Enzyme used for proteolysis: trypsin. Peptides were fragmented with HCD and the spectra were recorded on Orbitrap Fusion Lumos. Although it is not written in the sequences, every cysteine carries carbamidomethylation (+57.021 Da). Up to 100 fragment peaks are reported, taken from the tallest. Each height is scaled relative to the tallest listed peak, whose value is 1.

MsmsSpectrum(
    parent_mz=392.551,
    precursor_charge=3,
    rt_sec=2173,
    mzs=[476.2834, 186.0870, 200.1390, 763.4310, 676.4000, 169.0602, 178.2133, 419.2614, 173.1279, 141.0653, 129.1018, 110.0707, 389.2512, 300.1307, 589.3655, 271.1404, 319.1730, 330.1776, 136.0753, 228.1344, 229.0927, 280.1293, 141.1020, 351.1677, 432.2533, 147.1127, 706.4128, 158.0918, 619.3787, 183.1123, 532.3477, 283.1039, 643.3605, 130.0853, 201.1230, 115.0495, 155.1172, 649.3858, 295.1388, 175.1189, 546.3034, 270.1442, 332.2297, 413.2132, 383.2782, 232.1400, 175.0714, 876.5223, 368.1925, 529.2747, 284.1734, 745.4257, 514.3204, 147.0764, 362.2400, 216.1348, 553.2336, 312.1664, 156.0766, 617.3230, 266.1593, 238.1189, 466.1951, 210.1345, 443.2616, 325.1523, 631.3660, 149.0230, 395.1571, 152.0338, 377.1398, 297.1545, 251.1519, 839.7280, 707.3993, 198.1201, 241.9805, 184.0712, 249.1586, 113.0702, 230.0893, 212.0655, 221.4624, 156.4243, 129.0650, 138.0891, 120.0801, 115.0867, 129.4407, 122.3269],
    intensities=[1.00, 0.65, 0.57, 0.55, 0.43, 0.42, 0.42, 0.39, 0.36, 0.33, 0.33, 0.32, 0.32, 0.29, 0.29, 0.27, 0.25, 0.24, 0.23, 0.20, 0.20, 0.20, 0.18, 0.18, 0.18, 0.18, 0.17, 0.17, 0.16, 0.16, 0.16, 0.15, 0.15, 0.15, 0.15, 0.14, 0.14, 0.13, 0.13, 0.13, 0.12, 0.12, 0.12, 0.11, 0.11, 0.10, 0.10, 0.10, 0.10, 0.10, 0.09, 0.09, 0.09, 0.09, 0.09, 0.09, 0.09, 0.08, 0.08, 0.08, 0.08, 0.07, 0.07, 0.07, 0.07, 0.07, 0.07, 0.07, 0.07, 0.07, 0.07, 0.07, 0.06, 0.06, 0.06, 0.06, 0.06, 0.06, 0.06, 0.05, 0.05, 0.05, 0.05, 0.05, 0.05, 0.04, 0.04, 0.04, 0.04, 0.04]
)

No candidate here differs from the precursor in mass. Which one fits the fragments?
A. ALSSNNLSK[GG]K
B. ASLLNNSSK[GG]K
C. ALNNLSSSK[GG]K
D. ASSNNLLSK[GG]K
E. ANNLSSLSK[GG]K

E fits best. b and y ions matched: 4 for A, 3 for B, 5 for C, 4 for D and 10 for E.

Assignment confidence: confident
Identified fragments: 129.10 is y1-H2O, 130.09 is y1-NH3, 147.11 is y1, 158.09 is a2, 169.06 is b2-NH3, 186.09 is b2, 283.10 is b3-NH3, 300.13 is b3, 389.25 is y2, 413.21 is b4, 443.26 is internal LSK[GG], 476.28 is y3, 589.37 is y4, 676.40 is y5, 745.43 is y6-H2O, 763.43 is y6, 876.52 is y7